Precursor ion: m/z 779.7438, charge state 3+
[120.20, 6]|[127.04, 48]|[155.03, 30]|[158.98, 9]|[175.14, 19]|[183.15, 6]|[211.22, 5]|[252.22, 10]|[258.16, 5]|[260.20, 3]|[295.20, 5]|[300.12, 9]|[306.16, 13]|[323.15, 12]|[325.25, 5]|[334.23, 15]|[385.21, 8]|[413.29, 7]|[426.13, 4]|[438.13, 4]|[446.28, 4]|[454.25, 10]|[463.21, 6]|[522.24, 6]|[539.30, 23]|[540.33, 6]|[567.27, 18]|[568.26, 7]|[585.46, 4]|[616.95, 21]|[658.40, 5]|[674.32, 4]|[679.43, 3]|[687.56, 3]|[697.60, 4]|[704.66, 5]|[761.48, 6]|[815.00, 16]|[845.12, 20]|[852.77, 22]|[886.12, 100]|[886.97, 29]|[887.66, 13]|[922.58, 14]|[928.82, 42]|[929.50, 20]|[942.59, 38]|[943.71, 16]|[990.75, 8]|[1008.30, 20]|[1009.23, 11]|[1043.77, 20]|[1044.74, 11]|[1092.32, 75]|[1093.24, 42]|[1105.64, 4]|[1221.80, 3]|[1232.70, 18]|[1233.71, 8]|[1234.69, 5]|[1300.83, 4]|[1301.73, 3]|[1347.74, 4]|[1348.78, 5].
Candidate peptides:
  GPPAMLPINVDPDSKPGEYVLK 99%
PTMs: none
Molecular formula: C106H169N25O32S
Error: +0.4 ppm
Intensity explained: 51%
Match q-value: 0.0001
From protein: Protein furry homolog (Fry, E9Q8I9)
Protein positions: 47-68
Protein's organism: Mus musculus
Neutral mass: 2336.210 Da
Explained peaks:
m/z 886.12: y(16)++
m/z 1092.32: y(20)++
m/z 127.04: a(2)
m/z 942.59: y(17)++
m/z 155.03: b(2)
m/z 539.30: a(6)
m/z 616.95: y(11)++
m/z 1008.30: y(18)++
m/z 1043.77: y(19)++
m/z 567.27: b(6)
m/z 1232.70: y(11)
m/z 323.15: b(4)
m/z 454.25: b(5)
m/z 252.22: b(3)
m/z 1233.71: y(11) isotope
m/z 522.24: y(4)
m/z 295.20: a(4)
m/z 1105.64: b(11)
m/z 1347.74: y(12)
m/z 674.32: y(12)++
m/z 260.20: y(2)

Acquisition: Material from Mus musculus was analysed. The sample: strain: Swiss; material: brain synaptic membrane fraction; time: postnatal day 15; extract: immunoprecipitation, on-bead tryptic digest. Digestion of the proteins employed trypsin. Instrument: Orbitrap Fusion Lumos, HCD. Low-resolution MS/MS; allow 0.5 m/z on fragment masses.